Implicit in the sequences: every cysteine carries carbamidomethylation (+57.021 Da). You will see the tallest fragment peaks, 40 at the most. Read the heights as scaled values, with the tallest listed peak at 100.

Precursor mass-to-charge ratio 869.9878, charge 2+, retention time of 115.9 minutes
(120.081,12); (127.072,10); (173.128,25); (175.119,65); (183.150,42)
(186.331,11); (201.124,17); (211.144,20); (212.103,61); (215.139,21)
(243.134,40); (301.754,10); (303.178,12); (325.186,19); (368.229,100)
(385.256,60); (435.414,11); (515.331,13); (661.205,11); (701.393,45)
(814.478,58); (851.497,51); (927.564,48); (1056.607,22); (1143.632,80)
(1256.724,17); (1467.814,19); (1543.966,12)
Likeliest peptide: TVAPNLSELIGEVIGAR [0.99]
Theoretical neutral mass: 1737.9625 Da
Precursor mass error: -0.8 ppm
Bond coverage: 11 of 16
Source protein: Nucleolar protein 56 (NOP56, Q12460)
Taxon: Saccharomyces cerevisiae
Measured neutral mass: 1737.961 Da
Peptide ends: one end was not made by the enzyme
Residues whose order the peaks leave open: T1-V2, P4-N5, G11-E12, V13-I14, G15-A16
Assigned peaks: 175.119 [y1], 303.178 [y3], 515.331 [y5], 701.393 [y7], 814.478 [y8], 927.564 [y9], 1056.607 [y10], 1143.632 [y11], 1256.724 [y12], 1467.814 [y14], 201.124 [b2], 173.128 [a2], 212.103 [internal PN], 215.139 [internal EL-CO], 243.134 [internal EL], 325.186 [internal PNL]

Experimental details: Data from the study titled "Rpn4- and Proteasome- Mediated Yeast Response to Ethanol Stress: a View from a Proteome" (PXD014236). The sample originates from Saccharomyces cerevisiae. Experimental condition: medium: YPD. Protein cleavage by trypsin. The instrument in this experiment was Q Exactive HF.